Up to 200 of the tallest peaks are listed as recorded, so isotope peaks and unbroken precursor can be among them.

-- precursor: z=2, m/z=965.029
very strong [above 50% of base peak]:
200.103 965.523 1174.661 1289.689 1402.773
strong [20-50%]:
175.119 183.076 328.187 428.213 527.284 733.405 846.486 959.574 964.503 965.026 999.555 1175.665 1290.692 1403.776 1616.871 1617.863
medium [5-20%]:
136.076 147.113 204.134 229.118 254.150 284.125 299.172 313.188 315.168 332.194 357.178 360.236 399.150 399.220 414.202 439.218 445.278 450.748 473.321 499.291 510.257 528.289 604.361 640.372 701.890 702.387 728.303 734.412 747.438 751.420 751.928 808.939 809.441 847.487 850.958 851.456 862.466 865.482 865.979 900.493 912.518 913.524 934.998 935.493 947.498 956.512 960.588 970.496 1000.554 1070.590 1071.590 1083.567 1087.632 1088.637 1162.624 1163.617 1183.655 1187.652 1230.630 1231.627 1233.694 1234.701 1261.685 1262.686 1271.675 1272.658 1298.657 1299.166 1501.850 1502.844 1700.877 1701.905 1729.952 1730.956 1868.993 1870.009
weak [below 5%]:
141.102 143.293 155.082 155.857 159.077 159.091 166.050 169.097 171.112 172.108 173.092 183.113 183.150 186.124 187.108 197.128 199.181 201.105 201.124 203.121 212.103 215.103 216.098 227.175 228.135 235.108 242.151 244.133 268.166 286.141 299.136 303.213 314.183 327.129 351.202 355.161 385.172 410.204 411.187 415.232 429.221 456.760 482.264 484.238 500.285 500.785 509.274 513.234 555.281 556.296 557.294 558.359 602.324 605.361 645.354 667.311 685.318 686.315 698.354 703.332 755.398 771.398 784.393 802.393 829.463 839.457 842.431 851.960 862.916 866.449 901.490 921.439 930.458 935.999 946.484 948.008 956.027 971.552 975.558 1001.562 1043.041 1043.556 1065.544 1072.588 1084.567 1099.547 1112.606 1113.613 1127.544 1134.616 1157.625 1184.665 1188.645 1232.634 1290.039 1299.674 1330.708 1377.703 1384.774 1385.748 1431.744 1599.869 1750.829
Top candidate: AQIDVIDSQLIEMLGKR (prob. 99%)
Mods: none; Formula: C83H145N23O27S; Calculated monoisotopic mass: 1928.0401 Da; Share of listed intensity explained: 61%; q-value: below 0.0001; Neutral mass: 1928.043 Da; Stretches of unproven order: A1-Q2
Assignments: [(175.119, "y1 +R"), (303.213, "y2 +K"), (360.236, "y3 +G"), (473.321, "y4 +L"), (604.361, "y5 +M"), (733.405, "y6 +E"), (846.486, "y7 +I"), (959.574, "y8 +L"), (1087.632, "y9 +Q"), (1174.661, "y10 +S"), (1289.689, "y11 +D"), (645.354, "y11 2+"), (1402.773, "y12 +I"), (701.890, "y12 2+"), (1501.850, "y13 +V"), (751.420, "y13 2+"), (1616.871, "y14 +D"), (808.939, "y14 2+"), (1729.952, "y15 +I"), (865.482, "y15 2+"), (200.103, "b2 +AQ"), (313.188, "b3 +I"), (428.213, "b4 +D"), (527.284, "b5 +V"), (640.372, "b6 +I"), (755.398, "b7 +D"), (842.431, "b8 +S"), (1083.567, "b10 +QL"), (829.463, "y7-NH3"), (1271.675, "y11-H2O"), (1272.658, "y11-NH3"), (1384.774, "y12-H2O"), (1385.748, "y12-NH3"), (183.076, "b2-NH3"), (410.204, "b4-H2O"), (411.187, "b4-NH3"), (509.274, "b5-H2O"), (510.257, "b5-NH3"), (172.108, "a2"), (499.291, "a5"), (956.027, "precursor-H2O 2+"), (956.512, "precursor-NH3 2+"), (965.026, "precursor 2+"), (171.112, "internal LG"), (186.124, "internal GK"), (187.108, "internal DV-CO"), (199.181, "internal LI-CO"), (201.124, "internal ID-CO"), (215.103, "internal DV"), (216.098, "internal SQ"), (227.175, "internal LI"), (229.118, "internal ID"), (242.151, "internal QI"), (328.187, "internal IDV"), (357.178, "internal QID"), (201.105, "b2 iso1"), (528.289, "b5 iso1"), (605.361, "y5 iso1"), (702.387, "y12 2+ iso1"), (734.412, "y6 iso1"), (751.928, "y13 2+ iso1"), (809.441, "y14 2+ iso1"), (847.487, "y7 iso1"), (865.979, "y15 2+ iso1"), (965.523, "precursor 2+ iso1"), (1084.567, "b10 iso1"), (1088.637, "y9 iso1"), (1175.665, "y10 iso1"), (1290.692, "y11 iso1"), (1403.776, "y12 iso1"), (1502.844, "y13 iso1"), (1617.863, "y14 iso1"), (1730.956, "y15 iso1")]

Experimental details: The sample was obtained from Maribacter sp. MAR_2009_72. The study asks how particle-associated Maribacter strains degrade laminarin without a canonical polysaccharide utilization locus. Maribacter sp. MAR_2009_72 was grown on limiting casamino acids alone or with added laminarin, glucose or galactose, in triplicate cultures, and whole-cell proteomes were compared. Experimental condition: strain: MAR_2009_72 (DSM 29384); material: cells; medium: HaHa_100V with 0.3 g/L casamino acids; treatment: galactose; dose: 2 g/L; time: harvest at OD600 0.25. Peptides were produced with trypsin as the protease. The measurements used Q Exactive HF as the mass spectrometer and HCD for fragmentation.